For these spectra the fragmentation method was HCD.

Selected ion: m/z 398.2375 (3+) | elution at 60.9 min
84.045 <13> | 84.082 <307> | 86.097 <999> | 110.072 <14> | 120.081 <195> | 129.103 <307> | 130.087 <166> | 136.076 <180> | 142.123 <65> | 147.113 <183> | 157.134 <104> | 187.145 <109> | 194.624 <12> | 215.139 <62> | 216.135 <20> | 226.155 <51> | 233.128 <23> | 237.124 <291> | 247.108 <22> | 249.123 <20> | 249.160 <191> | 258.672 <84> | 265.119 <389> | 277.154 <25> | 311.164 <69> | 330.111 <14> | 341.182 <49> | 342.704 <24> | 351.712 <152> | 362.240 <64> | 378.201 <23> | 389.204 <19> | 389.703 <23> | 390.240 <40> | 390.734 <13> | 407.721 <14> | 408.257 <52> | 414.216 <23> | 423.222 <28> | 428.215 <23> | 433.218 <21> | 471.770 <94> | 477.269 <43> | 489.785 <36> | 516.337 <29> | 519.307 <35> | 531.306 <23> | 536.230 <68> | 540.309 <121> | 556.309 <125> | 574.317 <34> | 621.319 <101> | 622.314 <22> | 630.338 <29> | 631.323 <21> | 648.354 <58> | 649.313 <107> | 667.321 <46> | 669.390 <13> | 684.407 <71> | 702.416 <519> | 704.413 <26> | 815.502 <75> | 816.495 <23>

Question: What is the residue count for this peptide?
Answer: A total of 10 residues.

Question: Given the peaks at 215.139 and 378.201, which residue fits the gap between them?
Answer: Gap 163.062: tyrosine (Y), residue mass 163.063.

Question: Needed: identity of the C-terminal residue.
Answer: Lysine, written K.

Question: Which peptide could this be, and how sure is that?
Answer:
- ITYIPKDSKK 0.99

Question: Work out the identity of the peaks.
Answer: 84.082 -> K-NH3 immonium | 86.097 -> L/I immonium | 129.103 -> y1-H2O | 130.087 -> y1-NH3 | 136.076 -> Y immonium | 147.113 -> y1 | 187.145 -> a2 | 215.139 -> b2 | 216.135 -> internal SK | 226.155 -> internal PK | 237.124 -> internal TY-CO | 247.108 -> internal TY-H2O | 249.160 -> internal YI-CO | 265.119 -> internal TY | 277.154 -> internal YI | 341.182 -> internal PKD | 342.704 -> y6-H2O++ | 351.712 -> y6++ | 362.240 -> y3 | 378.201 -> b3 | 407.721 -> b7-NH3++ | 408.257 -> y7++ | 428.215 -> internal PKDS | 477.269 -> y4 | 489.785 -> y8++ | 531.306 -> y9-H2O++ | 540.309 -> y9++ | 556.309 -> internal PKDSK | 684.407 -> y6-H2O | 702.416 -> y6 | 815.502 -> y7

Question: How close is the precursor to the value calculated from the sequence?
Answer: Taking 398.2361 as the calculated m/z, the error equals +3.6 ppm.